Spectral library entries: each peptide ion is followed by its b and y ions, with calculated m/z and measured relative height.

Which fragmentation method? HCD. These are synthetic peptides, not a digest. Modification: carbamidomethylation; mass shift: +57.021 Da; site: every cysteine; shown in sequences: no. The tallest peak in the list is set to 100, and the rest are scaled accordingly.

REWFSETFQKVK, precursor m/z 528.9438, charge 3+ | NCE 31
147.11:100 (y1) | 246.18:13 (y2) | 325.21:17 (y5^2) | 353.67:9 (b5^2) | 374.28:17 (y3) | 375.73:26 (y6^2) | 440.25:9 (y7^2) | 472.23:35 (b3) | 483.77:9 (y8^2) | 502.33:30 (y4)
619.30:57 (b4) | 649.40:43 (y5) | 706.33:35 (b5) | 719.86:9 (b11^2) | 750.45:39 (y6) | 835.37:48 (b6) | 879.49:13 (y7) | 936.42:13 (b7) | 966.53:13 (y8) | 1211.55:4 (b9)

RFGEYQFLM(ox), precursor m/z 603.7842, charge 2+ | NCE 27
166.05:100 (y1) | 279.14:52 (y2) | 304.18:1 (b2) | 327.16:1 (b5^2) | 391.19:11 (b6^2) | 426.21:13 (y3) | 464.72:14 (b7^2) | 490.24:11 (b4) | 521.26:3 (b8^2) | 554.26:2 (y4)
653.30:12 (b5) | 717.33:1 (y5) | 781.36:63 (b6) | 928.43:86 (b7) | 1041.52:76 (b8)

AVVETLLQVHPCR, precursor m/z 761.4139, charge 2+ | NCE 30
171.11:29 (b2) | 175.12:11 (y1) | 270.18:19 (b3) | 335.15:3 (y2) | 399.22:8 (b4) | 432.20:100 (y3) | 455.24:3 (y7^2) | 500.27:12 (b5) | 511.78:2 (y8^2) | 562.31:15 (y9^2)
569.26:63 (y4) | 613.36:14 (b6) | 626.83:13 (y10^2) | 668.33:33 (y5) | 676.36:33 (y11^2) | 725.90:3 (y12^2) | 726.44:11 (b7) | 796.39:59 (y6) | 854.50:9 (b8) | 909.47:63 (y7)
953.57:12 (b9) | 1022.56:31 (y8) | 1090.63:18 (b10) | 1123.60:36 (y9) | 1252.65:33 (y10) | 1351.72:14 (y11)

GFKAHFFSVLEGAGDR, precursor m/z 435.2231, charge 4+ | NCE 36
175.12:60 (y1) | 205.10:6 (b2) | 209.61:7 (y4^2) | 271.15:3 (b5^2) | 290.15:10 (y2) | 344.68:8 (b6^2) | 347.17:100 (y3) | 418.20:28 (y4) | 461.73:15 (b8^2) | 475.23:95 (y5)
511.27:6 (b9^2) | 541.29:22 (b5) | 604.27:24 (y6) | 632.33:1 (b11^2) | 688.36:12 (b6) | 835.42:5 (b7) | 922.46:10 (b8) | 1021.53:10 (b9)

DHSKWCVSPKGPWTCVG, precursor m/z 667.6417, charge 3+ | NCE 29
175.11:81 (y2) | 253.09:100 (b2) | 335.14:35 (y3) | 340.13:29 (b3) | 407.67:12 (b6^2) | 436.19:8 (y4) | 457.20:24 (b7^2) | 468.22:19 (b4) | 500.72:24 (b8^2) | 549.25:9 (b9^2)
613.29:6 (b10^2) | 641.80:8 (b11^2) | 654.30:20 (b5) | 690.33:8 (b12^2) | 783.37:41 (b13^2) | 814.33:20 (b6) | 833.89:81 (b14^2) | 913.40:55 (b7) | 913.91:95 (b15^2) | 1000.43:57 (b8)
1088.52:7 (y10) | 1225.58:7 (b10)

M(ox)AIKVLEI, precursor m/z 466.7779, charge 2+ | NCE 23
132.10:84 (y1) | 219.08:23 (b2) | 261.14:17 (y2) | 332.16:23 (b3) | 336.71:3 (b6^2) | 374.23:4 (y3) | 401.23:44 (b7^2) | 559.33:13 (b5) | 601.39:19 (y5) | 672.41:52 (b6)
714.48:31 (y6) | 785.51:15 (y7) | 801.45:100 (b7)

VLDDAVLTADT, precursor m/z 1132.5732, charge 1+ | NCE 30
120.07:2 (y1) | 213.16:14 (b2) | 235.09:4 (y2) | 306.13:2 (y3) | 328.19:12 (b3) | 407.18:4 (y4) | 443.21:14 (b4) | 514.25:100 (b5) | 520.26:6 (y5) | 613.32:46 (b6)
619.33:2 (y6) | 726.40:9 (b7) | 827.45:2 (b8) | 898.49:2 (b9)

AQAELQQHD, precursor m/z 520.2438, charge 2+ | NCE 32
200.10:72 (b2) | 271.10:45 (y2) | 271.14:11 (b3) | 399.16:13 (y3) | 527.22:9 (y4) | 640.30:34 (y5) | 769.35:26 (y6) | 840.38:100 (y7)

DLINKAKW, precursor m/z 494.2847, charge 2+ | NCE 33
205.10:56 (y1) | 229.12:100 (b2) | 323.69:9 (y5^2) | 333.19:37 (y2) | 342.20:14 (b3) | 380.23:48 (y6^2) | 392.24:3 (b7^2) | 404.23:25 (y3) | 436.77:17 (y7^2) | 456.25:6 (b4)
532.32:22 (y4) | 584.34:4 (b5) | 646.37:66 (y5) | 655.38:20 (b6) | 759.45:52 (y6) | 783.47:7 (b7)

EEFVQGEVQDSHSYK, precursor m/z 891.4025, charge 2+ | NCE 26
147.11:10 (y1) | 259.09:28 (b2) | 397.21:11 (y3) | 406.16:51 (b3) | 505.23:18 (b4) | 621.30:17 (y5) | 633.29:10 (b5) | 639.29:17 (y11^2) | 688.83:19 (y12^2) | 736.33:13 (y6)
762.36:46 (y13^2) | 864.38:23 (y7) | 963.45:22 (y8) | 1149.52:100 (y10) | 1277.58:54 (y11) | 1376.64:11 (y12)

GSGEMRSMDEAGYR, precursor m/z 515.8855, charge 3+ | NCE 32
145.06:15 (b2) | 175.12:15 (y1) | 338.18:4 (y2) | 395.20:25 (y3) | 466.24:28 (y4) | 542.75:8 (y9^2) | 595.28:21 (y5) | 608.27:52 (y10^2) | 672.79:15 (y11^2) | 701.30:100 (y12^2)
705.30:2 (b7) | 710.31:17 (y6) | 744.81:3 (y13^2) | 836.34:6 (b8) | 928.38:4 (y8) | 951.37:3 (b9)

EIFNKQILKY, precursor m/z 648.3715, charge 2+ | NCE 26
243.13:30 (b2) | 310.18:90 (y2) | 423.26:20 (y3) | 527.31:70 (y8^2) | 557.83:20 (b9^2) | 583.85:20 (y9^2) | 664.40:10 (y5) | 760.40:20 (b6) | 792.50:10 (y6) | 873.48:50 (b7)
906.54:30 (y7) | 986.57:100 (b8) | 1053.61:60 (y8)

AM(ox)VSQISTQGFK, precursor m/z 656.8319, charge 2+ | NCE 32
147.11:7 (y1) | 219.08:100 (b2) | 294.18:5 (y2) | 318.15:22 (b3) | 351.20:17 (y3) | 405.18:7 (b4) | 479.26:10 (y4) | 533.24:4 (b5) | 580.31:16 (y5) | 621.31:2 (y11^2)
646.32:4 (b6) | 667.34:57 (y6) | 780.43:40 (y7) | 908.48:25 (y8) | 995.52:89 (y9) | 1094.58:65 (y10)

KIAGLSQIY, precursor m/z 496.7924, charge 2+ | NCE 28
182.08:88 (y1) | 242.19:4 (b2) | 285.68:1 (b6^2) | 295.17:23 (y2) | 313.22:5 (b3) | 349.71:7 (b7^2) | 370.24:2 (b4) | 406.26:3 (b8^2) | 483.33:25 (b5) | 510.26:4 (y4)
698.42:100 (b7) | 751.40:1 (y7) | 811.50:71 (b8)